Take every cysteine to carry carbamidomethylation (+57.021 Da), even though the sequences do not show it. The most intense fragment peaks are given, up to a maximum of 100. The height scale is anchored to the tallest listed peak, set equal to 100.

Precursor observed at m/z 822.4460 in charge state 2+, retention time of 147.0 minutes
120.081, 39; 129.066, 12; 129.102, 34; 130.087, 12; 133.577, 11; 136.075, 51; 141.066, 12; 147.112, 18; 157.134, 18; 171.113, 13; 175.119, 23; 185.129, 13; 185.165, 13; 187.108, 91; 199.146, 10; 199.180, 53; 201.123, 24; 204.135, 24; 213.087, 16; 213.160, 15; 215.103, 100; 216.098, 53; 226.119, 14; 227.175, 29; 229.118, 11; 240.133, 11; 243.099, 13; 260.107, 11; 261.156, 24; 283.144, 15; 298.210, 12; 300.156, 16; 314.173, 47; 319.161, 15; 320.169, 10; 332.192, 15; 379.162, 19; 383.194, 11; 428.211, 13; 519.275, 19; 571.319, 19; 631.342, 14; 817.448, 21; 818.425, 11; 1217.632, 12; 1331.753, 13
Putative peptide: DVVIGETISVADLANK, high
Modified residues: none
Molecular formula: C71H122N18O26
Calculated mass: 1642.8778 Da
Bonds covered: 8 of 15
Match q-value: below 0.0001
Species: Proteus mirabilis
Neutral mass: 1642.877 Da
Stretches of unproven order: D1-V2, G5-I8, S9-V10, A11-L13
Ion assignments: y1-H2O = 129.102, y1-NH3 = 130.087, y1 = 147.112, a2 = 187.108, b2 = 215.103, y2 = 261.156, int(IGE) = 300.156, b3 = 314.173, y3 = 332.192, y6 = 631.342, y8 = 817.448, y12 = 1217.632

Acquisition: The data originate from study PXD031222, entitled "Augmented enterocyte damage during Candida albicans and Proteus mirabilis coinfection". Organisms in this study: Candida albicans and Proteus mirabilis HI4320. Experimental condition: strain: HI4320; medium: KBM cell culture medium; treatment: none (unconditioned medium); time: 5 h. Digested with trypsin. Which instrument? Q Exactive HF.